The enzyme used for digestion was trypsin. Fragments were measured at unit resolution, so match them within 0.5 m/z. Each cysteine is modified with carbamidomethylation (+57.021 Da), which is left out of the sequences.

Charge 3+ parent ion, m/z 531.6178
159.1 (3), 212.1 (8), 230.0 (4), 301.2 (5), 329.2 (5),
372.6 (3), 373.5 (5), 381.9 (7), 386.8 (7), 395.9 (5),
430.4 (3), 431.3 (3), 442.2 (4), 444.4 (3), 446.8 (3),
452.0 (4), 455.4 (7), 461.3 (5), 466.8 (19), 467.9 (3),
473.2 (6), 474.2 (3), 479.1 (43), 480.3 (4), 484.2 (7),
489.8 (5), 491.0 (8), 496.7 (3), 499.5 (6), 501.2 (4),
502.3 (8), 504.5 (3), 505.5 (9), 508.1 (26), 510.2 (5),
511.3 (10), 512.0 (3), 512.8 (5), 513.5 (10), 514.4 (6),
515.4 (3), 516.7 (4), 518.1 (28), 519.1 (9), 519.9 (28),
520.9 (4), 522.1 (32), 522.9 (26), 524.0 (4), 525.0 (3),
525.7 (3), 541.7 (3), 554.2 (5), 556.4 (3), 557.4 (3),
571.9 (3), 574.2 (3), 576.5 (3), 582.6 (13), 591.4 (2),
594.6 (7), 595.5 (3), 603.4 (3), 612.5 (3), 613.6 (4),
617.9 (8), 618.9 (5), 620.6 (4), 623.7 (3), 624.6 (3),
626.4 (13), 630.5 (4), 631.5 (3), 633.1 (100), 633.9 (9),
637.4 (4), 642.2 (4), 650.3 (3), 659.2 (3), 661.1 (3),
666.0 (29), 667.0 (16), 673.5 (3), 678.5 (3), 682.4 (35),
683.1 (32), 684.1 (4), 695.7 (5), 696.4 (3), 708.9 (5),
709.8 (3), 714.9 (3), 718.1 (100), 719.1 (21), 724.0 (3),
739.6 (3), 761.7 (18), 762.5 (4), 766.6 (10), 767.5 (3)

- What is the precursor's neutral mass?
  Computed: 1591.832 Da. Method: (m/z − 1.00728) × 3.

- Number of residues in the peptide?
  Its length is 15 residues.

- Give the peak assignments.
  y9++ = 518.1 | y10++ = 582.6 | y11++ = 633.1 | y12++ = 682.4 | y13++ = 718.1 | y13+++ = 479.1 | y14++ = 761.7 | y14+++ = 508.1 | b2+ = 159.1 | b4+ = 329.2 | b3-H2O+ = 212.1

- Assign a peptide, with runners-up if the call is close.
  - ASAVTELHHQLTASK, 99%